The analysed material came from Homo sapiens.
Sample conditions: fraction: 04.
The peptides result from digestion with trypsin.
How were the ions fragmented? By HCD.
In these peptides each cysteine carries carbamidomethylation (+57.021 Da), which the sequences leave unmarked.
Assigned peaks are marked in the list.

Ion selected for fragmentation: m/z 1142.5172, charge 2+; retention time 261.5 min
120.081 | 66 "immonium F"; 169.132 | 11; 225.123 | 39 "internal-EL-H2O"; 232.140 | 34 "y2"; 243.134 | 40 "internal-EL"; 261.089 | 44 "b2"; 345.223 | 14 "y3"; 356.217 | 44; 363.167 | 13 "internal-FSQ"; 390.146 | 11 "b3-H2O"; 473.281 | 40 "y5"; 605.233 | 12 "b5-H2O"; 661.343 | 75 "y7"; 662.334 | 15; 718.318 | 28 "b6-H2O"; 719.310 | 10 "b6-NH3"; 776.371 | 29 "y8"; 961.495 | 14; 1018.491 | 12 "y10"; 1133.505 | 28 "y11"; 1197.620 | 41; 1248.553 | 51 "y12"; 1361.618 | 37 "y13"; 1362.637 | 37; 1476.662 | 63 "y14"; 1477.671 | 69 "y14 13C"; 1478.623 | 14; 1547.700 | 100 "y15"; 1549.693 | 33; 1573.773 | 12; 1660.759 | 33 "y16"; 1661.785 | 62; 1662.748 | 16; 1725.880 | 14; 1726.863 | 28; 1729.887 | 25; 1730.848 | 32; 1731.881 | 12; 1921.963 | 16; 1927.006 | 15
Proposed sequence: EMFSQLADLDDELDGMGAIGR as its M+1 isotope [90%]
Modifications: none | Calculated monoisotopic mass: 2282.0195 Da | Bonds covered: 13 of 20 | Protein match: Microtubule-actin cross-linking factor 1, isoforms 1/2/3/4/5 (MACF1, Q9UPN3) | Organism: Homo sapiens | Stretches of unproven order: E1-M2, F3-Q5, E12-L13, G15-M16, G17-A18, G20-R21